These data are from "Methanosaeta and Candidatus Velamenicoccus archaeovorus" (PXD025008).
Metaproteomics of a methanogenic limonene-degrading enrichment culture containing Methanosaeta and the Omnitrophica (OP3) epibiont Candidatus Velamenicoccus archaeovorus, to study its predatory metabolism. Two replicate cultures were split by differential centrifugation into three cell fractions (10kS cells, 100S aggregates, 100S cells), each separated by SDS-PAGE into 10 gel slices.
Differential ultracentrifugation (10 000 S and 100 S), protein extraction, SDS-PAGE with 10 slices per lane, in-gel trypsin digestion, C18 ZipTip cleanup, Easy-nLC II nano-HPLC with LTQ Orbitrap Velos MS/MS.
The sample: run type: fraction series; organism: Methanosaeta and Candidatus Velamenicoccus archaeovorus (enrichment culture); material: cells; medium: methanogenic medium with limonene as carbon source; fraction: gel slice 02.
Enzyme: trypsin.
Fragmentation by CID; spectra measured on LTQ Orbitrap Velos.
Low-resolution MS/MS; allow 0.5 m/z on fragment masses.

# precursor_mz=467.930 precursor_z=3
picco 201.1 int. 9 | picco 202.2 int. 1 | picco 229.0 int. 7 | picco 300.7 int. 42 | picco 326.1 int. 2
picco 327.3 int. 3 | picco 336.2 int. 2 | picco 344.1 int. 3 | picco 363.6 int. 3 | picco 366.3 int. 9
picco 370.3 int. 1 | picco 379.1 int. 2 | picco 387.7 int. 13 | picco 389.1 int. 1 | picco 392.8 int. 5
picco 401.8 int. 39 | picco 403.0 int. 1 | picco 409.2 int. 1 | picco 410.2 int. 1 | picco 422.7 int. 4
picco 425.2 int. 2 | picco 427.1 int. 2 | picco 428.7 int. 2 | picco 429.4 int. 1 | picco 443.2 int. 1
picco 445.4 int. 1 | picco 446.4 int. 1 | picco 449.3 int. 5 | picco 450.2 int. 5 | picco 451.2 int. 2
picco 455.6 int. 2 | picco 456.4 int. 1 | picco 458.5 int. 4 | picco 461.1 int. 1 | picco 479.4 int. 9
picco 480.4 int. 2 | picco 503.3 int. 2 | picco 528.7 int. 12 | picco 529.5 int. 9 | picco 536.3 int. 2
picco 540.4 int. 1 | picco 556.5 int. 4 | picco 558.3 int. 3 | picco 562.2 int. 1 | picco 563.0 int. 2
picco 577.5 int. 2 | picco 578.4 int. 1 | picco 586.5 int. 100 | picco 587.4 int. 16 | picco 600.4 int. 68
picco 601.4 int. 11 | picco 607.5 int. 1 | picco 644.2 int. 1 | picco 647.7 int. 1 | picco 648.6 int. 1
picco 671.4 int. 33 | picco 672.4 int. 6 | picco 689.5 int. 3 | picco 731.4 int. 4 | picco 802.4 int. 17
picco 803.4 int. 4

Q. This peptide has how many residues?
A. Its length is 13 residues.

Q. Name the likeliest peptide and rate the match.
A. NKDISLMPGVSIK
Reliability: very high
Runners-up: -

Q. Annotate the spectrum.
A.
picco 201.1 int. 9 ? | picco 202.2 int. 1 ? | picco 229.0 int. 7 ? | picco 300.7 int. 42 y6 2+ | picco 326.1 int. 2 ?
picco 327.3 int. 3 b6-H2O 2+ | picco 336.2 int. 2 b6 2+ | picco 344.1 int. 3 ? | picco 363.6 int. 3 ? | picco 366.3 int. 9 y7 2+
picco 370.3 int. 1 ? | picco 379.1 int. 2 ? | picco 387.7 int. 13 ? | picco 389.1 int. 1 ? | picco 392.8 int. 5 b7-H2O 2+
picco 401.8 int. 39 b7 2+ | picco 403.0 int. 1 ? | picco 409.2 int. 1 ? | picco 410.2 int. 1 ? | picco 422.7 int. 4 y8 2+
picco 425.2 int. 2 ? | picco 427.1 int. 2 ? | picco 428.7 int. 2 ? | picco 429.4 int. 1 ? | picco 443.2 int. 1 ?
picco 445.4 int. 1 ? | picco 446.4 int. 1 ? | picco 449.3 int. 5 ? | picco 450.2 int. 5 b8 2+ | picco 451.2 int. 2 ?
picco 455.6 int. 2 ? | picco 456.4 int. 1 ? | picco 458.5 int. 4 ? | picco 461.1 int. 1 ? | picco 479.4 int. 9 ?
picco 480.4 int. 2 ? | picco 503.3 int. 2 y5 | picco 528.7 int. 12 b10 2+ | picco 529.5 int. 9 ? | picco 536.3 int. 2 ?
picco 540.4 int. 1 ? | picco 556.5 int. 4 ? | picco 558.3 int. 3 b5 | picco 562.2 int. 1 ? | picco 563.0 int. 2 ?
picco 577.5 int. 2 ? | picco 578.4 int. 1 ? | picco 586.5 int. 100 ? | picco 587.4 int. 16 ? | picco 600.4 int. 68 y6
picco 601.4 int. 11 y6 iso1 | picco 607.5 int. 1 ? | picco 644.2 int. 1 ? | picco 647.7 int. 1 ? | picco 648.6 int. 1 ?
picco 671.4 int. 33 b6 | picco 672.4 int. 6 b6 iso1 | picco 689.5 int. 3 ? | picco 731.4 int. 4 y7 | picco 802.4 int. 17 b7
picco 803.4 int. 4 b7 iso1

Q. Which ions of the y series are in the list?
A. y5, y6, y7 and y8.

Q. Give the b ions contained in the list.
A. b5, b6, b7, b8 and b10.

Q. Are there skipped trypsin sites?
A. 1; cleavage was missed after K2.